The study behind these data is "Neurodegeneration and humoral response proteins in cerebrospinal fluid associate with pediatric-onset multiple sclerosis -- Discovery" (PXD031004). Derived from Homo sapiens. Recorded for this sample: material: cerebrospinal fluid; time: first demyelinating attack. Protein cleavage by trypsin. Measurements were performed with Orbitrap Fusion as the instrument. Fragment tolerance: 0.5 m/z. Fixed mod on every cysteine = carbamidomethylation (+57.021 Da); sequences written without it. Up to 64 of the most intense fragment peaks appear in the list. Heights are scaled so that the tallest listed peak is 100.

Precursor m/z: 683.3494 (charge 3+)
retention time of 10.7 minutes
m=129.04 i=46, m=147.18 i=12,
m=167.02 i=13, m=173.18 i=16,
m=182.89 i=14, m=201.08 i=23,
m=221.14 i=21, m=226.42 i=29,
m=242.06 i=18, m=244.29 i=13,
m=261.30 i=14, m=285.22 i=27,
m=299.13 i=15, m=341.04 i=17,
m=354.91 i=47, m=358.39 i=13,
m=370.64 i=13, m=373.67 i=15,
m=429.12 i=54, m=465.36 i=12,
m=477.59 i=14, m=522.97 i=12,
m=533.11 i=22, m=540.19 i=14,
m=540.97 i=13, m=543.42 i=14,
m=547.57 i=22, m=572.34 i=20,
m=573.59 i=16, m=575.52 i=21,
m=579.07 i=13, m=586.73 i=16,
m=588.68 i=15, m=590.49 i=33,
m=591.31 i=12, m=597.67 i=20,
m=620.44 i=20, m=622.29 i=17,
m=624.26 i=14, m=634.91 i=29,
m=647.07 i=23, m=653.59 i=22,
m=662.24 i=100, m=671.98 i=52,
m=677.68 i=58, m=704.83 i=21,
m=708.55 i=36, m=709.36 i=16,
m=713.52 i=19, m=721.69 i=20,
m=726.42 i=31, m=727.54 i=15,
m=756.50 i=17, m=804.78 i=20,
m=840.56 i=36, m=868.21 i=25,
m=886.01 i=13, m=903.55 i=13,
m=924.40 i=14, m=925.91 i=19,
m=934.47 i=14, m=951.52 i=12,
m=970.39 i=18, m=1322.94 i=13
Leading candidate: EALKFHPQKEAENQHNK [almost certain, 99%]
Molecular formula: C89H138N28O28; Calculated mass: 2047.0235 Da; Precursor error: +1.4 ppm; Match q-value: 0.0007; Organism: Homo sapiens
Assignments: 129.04: y1-18, 147.18: y1, 173.18: a2, 201.08: b2, 261.30: y2, 540.19: b9^2+ or y9-18^2+, 572.34: b5-17, 622.29: y5-18, 662.24: y11^2+, 677.68: precursor-18^3+, 704.83: b12^2+, 708.55: b6-18, 709.36: b6-18 isotope, 726.42: b6, 727.54: b6 isotope, 840.56: y7, 868.21: y14^2+, 924.40: y15^2+, 951.52: b8 or b16^2+